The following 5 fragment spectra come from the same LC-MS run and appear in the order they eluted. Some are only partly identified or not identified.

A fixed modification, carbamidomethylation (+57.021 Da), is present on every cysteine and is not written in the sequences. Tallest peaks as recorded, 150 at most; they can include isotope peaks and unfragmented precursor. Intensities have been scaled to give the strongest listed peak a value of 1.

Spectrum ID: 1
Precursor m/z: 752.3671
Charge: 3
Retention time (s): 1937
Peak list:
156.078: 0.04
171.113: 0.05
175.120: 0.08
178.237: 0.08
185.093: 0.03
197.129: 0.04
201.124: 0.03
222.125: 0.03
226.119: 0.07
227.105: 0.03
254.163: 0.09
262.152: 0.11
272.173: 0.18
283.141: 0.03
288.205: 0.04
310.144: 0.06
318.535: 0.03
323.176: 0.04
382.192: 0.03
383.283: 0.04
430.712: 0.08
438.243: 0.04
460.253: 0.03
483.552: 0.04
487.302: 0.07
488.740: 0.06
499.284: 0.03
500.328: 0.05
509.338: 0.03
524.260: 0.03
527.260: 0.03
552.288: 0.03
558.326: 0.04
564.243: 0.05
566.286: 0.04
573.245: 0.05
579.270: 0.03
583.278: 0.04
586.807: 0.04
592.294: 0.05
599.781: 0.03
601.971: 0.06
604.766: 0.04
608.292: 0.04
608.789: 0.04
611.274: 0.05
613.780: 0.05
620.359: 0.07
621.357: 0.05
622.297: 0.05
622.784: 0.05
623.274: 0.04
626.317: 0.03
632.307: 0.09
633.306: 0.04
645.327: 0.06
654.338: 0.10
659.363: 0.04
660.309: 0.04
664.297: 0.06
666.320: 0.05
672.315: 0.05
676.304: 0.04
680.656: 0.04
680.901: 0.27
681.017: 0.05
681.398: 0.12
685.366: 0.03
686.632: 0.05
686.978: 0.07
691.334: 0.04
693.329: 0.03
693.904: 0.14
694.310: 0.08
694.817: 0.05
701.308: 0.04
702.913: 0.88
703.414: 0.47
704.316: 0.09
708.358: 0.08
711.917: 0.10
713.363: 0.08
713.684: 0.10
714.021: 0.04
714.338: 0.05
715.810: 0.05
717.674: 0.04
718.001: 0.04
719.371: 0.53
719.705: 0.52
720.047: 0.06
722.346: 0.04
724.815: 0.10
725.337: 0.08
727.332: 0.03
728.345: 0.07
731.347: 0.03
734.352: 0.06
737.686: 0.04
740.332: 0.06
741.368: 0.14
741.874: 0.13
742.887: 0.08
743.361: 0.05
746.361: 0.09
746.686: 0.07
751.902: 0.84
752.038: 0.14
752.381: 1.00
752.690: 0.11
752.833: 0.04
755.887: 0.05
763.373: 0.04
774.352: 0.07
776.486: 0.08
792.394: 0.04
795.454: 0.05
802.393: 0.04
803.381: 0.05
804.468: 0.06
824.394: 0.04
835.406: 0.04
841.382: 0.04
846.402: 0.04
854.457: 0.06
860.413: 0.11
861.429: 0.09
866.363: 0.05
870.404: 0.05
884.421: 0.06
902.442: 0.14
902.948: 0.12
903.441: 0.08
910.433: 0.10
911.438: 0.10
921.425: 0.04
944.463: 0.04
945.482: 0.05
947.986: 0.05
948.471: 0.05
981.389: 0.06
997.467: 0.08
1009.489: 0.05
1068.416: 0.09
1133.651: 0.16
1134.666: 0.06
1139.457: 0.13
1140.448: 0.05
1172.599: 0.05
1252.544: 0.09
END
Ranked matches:
* LLRPNS[+79.9663]LKLASDSDAESDSR via the M+1 peak [98%]
Peaks accounted for: 175.120 y1; 262.152 y2; 664.297 y6; 866.363 y8; 981.389 y9; 1068.416 y10; 1139.457 y11; 1252.544 y12; 714.338 y19³⁺; 383.283 b3; 558.326 b9²⁺; 743.361 b6-H2O; 776.486 b7-H3PO4; 509.338 b9-H3PO4²⁺; 947.986 b18-H3PO4²⁺; 719.371 precursor-H3PO4³⁺; 746.361 precursor-NH3³⁺; 752.038 precursor³⁺; 719.705 precursor-H3PO4³⁺ 13C

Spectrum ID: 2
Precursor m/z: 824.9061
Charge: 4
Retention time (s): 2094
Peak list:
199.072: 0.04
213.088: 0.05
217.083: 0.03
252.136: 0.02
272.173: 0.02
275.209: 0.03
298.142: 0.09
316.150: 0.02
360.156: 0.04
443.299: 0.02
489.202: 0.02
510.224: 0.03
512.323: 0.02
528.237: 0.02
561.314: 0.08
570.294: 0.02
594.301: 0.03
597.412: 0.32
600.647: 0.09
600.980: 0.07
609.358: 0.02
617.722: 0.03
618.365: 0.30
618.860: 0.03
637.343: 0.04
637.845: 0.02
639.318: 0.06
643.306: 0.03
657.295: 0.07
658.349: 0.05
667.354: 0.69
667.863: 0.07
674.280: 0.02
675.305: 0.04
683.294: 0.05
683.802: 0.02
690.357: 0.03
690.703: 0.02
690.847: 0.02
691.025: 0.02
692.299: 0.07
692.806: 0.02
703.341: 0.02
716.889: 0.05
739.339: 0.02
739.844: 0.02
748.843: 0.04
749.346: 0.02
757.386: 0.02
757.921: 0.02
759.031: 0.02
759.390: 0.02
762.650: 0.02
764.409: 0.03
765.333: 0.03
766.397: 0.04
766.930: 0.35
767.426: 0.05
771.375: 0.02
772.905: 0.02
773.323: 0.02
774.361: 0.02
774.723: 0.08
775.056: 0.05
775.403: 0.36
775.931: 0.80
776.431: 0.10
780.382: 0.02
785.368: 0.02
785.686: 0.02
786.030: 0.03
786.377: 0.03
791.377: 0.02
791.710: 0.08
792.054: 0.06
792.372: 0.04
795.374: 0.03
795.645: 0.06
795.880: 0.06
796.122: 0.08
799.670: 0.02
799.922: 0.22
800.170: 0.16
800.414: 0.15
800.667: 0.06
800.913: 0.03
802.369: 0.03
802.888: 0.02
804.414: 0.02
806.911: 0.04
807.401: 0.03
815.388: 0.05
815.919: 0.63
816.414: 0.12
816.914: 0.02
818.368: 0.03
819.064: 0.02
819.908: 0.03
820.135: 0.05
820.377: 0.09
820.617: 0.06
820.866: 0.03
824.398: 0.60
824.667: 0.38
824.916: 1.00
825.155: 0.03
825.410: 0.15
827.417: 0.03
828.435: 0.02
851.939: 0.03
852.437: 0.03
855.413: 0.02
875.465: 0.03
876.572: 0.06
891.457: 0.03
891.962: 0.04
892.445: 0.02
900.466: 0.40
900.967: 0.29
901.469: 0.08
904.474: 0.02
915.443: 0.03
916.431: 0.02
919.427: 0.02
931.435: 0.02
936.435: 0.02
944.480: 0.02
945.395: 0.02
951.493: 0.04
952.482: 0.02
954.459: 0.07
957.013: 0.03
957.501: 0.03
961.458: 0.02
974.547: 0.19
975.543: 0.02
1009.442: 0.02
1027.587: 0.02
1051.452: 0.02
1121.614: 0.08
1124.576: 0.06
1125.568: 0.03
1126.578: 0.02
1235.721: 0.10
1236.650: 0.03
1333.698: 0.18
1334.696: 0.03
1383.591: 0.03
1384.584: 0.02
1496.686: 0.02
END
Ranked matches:
* T[+79.9663]PSSPSKSPASFEIPASTTEADGDGLNKPAKK via the M+1 peak [55%]
* TPSS[+79.9663]PSKSPASFEIPASTTEADGDGLNKPAKK via the M+1 peak [10%]
* other [35%]
Peaks accounted for, assuming the first: 275.209 y2; 443.299 y4; 1027.587 y10; 772.905 y15²⁺; 851.939 y17²⁺; 900.466 y18²⁺; 600.647 y18³⁺; 957.013 y19²⁺; 759.390 y22³⁺; 1383.591 b13; 692.299 b13²⁺; 1496.686 b14; 748.843 b14²⁺; 891.457 y18-H2O²⁺; 891.962 y18-NH3²⁺; 643.306 b13-H3PO4²⁺; 683.294 b13-H2O²⁺; 739.844 b14-H2O²⁺; 827.417 b17-H3PO4²⁺; 600.980 y18³⁺ 13C; 683.802 b13-H2O²⁺ 13C; 692.806 b13²⁺ 13C; 749.346 b14²⁺ 13C; 852.437 y17²⁺ 13C; 900.967 y18²⁺ 13C; 901.469 y18²⁺ 13C2; 1384.584 b13 13C

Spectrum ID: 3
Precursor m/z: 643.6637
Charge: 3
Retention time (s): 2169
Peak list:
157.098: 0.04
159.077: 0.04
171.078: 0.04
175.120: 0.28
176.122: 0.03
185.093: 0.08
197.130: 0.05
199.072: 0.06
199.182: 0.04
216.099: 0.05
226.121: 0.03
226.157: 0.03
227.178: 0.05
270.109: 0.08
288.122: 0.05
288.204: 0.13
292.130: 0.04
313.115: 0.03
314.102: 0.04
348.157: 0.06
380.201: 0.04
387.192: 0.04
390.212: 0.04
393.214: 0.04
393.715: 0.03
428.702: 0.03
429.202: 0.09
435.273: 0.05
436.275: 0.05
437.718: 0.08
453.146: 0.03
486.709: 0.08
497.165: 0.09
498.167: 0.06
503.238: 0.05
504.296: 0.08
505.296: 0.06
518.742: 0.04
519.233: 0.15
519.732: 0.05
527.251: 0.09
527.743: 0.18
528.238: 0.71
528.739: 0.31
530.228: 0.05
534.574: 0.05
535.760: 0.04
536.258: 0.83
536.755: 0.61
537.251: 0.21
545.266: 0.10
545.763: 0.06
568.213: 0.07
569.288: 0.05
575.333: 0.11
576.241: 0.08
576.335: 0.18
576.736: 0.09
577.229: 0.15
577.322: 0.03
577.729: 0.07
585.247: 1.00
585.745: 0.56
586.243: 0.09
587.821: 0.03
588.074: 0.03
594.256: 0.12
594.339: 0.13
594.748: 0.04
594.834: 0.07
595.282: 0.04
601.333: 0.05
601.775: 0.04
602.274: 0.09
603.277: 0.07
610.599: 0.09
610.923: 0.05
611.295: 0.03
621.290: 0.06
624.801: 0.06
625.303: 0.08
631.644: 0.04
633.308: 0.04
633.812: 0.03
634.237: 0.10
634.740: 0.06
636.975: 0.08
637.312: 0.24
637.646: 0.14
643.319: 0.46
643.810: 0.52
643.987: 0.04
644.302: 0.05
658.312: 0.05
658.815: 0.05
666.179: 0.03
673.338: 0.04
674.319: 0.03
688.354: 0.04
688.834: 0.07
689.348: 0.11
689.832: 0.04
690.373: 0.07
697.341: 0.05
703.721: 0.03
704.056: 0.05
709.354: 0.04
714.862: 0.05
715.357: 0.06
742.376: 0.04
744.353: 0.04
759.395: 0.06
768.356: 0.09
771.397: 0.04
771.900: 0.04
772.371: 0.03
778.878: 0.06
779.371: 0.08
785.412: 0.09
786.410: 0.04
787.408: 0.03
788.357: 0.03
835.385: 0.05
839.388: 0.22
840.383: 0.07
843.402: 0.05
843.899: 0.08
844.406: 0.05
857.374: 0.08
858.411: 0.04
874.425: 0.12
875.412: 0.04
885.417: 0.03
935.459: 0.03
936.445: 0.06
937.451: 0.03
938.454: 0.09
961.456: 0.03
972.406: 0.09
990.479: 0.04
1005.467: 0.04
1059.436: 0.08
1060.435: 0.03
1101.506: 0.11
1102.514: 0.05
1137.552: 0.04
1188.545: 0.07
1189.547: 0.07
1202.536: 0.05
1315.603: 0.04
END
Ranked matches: none found

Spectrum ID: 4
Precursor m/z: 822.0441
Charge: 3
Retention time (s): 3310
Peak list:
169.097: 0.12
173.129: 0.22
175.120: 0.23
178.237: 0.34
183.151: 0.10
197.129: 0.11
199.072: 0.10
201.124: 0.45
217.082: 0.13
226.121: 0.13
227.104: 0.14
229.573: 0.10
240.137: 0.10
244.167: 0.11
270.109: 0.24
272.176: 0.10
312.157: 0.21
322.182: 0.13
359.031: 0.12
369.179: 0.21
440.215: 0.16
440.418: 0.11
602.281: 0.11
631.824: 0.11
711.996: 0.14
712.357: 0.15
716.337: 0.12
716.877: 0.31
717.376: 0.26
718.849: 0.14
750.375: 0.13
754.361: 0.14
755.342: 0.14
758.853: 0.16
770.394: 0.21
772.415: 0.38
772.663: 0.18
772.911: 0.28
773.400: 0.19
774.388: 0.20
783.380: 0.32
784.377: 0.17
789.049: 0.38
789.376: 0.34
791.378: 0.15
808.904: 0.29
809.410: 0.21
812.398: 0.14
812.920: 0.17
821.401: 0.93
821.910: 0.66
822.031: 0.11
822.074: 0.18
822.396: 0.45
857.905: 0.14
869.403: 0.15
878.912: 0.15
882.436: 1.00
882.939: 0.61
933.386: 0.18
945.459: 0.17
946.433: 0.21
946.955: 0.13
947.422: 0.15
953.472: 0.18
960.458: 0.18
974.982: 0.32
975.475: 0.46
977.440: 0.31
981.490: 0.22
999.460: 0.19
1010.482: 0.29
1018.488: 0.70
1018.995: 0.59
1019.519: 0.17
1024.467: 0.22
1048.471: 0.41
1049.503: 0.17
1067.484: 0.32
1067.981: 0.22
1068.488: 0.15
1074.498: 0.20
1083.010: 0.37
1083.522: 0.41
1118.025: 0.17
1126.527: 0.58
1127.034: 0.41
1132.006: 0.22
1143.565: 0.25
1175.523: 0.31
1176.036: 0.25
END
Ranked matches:
* ISESGQFS[+79.9663]DGLEDRGLLESSTR via the M+1 peak [90%]
Peaks accounted for: 175.120 y1; 631.824 y11²⁺; 716.877 y13²⁺; 774.388 y14²⁺; 1067.484 y19²⁺; 1132.006 y20²⁺; 1175.523 y21²⁺; 201.124 b2; 602.281 b6; 808.904 y15-H3PO4²⁺; 882.436 y16-H3PO4²⁺; 974.982 y18-H3PO4²⁺; 1018.488 y19-H3PO4²⁺; 1083.010 y20-H3PO4²⁺; 1126.527 y21-H3PO4²⁺; 312.157 b3-H2O; 173.129 a2; 789.049 precursor-H3PO4³⁺; 717.376 y13²⁺ 13C; 809.410 y15-H3PO4²⁺ 13C; 882.939 y16-H3PO4²⁺ 13C; 1018.995 y19-H3PO4²⁺ 13C; 1067.981 y19²⁺ 13C; 1068.488 y19²⁺ 13C2; 1127.034 y21-H3PO4²⁺ 13C

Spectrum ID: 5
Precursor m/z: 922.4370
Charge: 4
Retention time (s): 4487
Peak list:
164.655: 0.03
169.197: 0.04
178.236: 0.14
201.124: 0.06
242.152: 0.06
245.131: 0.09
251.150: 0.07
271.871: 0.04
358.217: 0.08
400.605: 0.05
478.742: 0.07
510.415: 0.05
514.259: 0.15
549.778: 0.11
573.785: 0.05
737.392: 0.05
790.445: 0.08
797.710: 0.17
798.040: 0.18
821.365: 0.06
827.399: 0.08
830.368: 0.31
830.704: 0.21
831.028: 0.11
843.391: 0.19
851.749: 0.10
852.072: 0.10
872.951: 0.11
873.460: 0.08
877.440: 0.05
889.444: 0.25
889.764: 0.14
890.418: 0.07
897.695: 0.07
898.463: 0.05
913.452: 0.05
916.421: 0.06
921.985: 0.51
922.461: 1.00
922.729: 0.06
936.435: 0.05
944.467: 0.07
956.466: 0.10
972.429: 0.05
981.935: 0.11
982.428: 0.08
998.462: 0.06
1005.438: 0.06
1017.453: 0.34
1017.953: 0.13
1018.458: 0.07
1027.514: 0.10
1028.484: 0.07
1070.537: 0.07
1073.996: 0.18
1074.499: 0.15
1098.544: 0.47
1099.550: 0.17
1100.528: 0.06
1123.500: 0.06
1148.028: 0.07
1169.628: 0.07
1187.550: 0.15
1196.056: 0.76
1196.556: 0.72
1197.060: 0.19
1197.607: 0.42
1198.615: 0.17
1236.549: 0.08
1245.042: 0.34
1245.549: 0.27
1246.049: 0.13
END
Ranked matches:
* IRAEEEDLAAVPFLAS[+79.9663]DNEEEEDDKGSTGSLIR via the M+1 peak [55%]
* IRAEEEDLAAVPFLASDNEEEEDDKGSTGS[+79.9663]LIR via the M+1 peak [15%]
* IRAEEEDLAAVPFLASDNEEEEDDKGS[+79.9663]TGSLIR via the M+1 peak [10%]
* IRAEEEDLAAVPFLASDNEEEEDDKGST[+79.9663]GSLIR via the M+1 peak [10%]
Peaks accounted for, assuming the first: 790.445 y8; 1245.042 y22²⁺; 830.368 y22³⁺; 843.391 b7; 956.466 b8; 478.742 b8²⁺; 1027.514 b9; 514.259 b9²⁺; 1098.544 b10; 549.778 b10²⁺; 1197.607 b11; 358.217 y7-H2O²⁺; 981.935 y18-H3PO4²⁺; 1017.453 y19-H3PO4²⁺; 1073.996 y20-H3PO4²⁺; 1196.056 y22-H3PO4²⁺; 1236.549 y22-NH3²⁺; 1169.628 a11; 897.695 precursor-H3PO4⁴⁺; 201.124 internal SL; 242.152 internal AAV; 245.131 internal PF; 830.704 y22³⁺ 13C; 1017.953 y19-H3PO4²⁺ 13C; 1018.458 y19-H3PO4²⁺ 13C2; 1074.499 y20-H3PO4²⁺ 13C; 1099.550 b10 13C; 1196.556 y22-H3PO4²⁺ 13C; 1197.060 y22-H3PO4²⁺ 13C2; 1198.615 b11 13C; 1245.549 y22²⁺ 13C; 1246.049 y22²⁺ 13C2

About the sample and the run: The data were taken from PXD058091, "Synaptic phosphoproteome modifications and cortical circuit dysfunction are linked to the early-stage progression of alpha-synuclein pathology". The sample comes from Mus musculus. Recorded for this sample: strain: C57; material: sensorimotor cortex homogenate; treatment: alpha-synuclein preformed fibrils; time: 3 months post-injection; extract: phosphopeptide enrichment (PolyMAC). enzyme=trypsin. Peptides were fragmented with HCD and the spectra were recorded on Orbitrap Fusion Lumos.